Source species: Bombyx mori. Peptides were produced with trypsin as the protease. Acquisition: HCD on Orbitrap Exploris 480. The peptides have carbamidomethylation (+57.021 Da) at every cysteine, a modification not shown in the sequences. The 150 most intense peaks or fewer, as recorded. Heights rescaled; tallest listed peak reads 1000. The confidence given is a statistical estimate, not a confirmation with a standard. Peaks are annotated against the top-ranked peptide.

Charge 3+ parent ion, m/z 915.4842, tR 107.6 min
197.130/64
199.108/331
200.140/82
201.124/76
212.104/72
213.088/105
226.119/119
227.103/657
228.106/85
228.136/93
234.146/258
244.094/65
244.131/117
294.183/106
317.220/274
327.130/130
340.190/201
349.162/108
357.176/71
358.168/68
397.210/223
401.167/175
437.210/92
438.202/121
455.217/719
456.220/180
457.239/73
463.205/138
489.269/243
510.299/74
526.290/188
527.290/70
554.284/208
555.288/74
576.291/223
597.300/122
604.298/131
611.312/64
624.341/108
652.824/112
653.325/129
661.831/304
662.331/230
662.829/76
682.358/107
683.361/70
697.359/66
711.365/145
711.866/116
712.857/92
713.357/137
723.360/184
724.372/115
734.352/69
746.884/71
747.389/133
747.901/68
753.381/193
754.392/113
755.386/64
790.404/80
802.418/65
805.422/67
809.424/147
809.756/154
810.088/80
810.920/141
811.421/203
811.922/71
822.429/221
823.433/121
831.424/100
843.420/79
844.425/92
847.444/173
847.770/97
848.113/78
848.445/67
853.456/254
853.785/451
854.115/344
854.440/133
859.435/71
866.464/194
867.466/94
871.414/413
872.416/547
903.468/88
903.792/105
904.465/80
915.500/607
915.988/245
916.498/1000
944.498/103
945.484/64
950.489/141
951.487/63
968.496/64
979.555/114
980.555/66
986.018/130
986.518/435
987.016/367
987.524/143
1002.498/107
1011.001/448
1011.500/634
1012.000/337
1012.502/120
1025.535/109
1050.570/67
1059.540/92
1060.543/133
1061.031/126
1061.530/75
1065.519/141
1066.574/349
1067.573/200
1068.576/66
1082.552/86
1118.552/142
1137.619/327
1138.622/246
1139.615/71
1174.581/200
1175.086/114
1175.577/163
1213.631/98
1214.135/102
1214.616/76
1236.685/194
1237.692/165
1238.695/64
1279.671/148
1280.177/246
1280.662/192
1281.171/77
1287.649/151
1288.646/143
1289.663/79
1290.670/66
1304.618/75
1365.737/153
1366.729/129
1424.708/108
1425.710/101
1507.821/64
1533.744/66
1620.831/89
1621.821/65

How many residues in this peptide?
Peptide length = 25 residues.

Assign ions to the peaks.
853.79: y23+++ isotope; 1066.57: y9; 854.12: y23+++ 2nd isotope; 199.11: y3++; 1137.62: y10; 234.15: y2; 853.46: y23+++; 1138.62: y10 isotope; 1280.18: y23++ isotope; 397.21: y3; 1067.57: y9 isotope; 1236.69: y11; 866.46: y7; 753.38: y6; 1237.69: y11 isotope; 1365.74: y12; 1279.67: y23++; 1366.73: y12 isotope; 979.56: y8; 754.39: y6 isotope; 624.34: y5; 831.42: b16-NH3++; 867.47: y7 isotope; 510.30: y4; 1139.62: y10 2nd isotope; 980.56: y8 isotope; 1068.58: y9 2nd isotope; 1238.70: y11 2nd isotope

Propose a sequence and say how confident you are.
{"SVPGGHNLFVQDKEVASLIENLYSK": "almost certain, 98%"}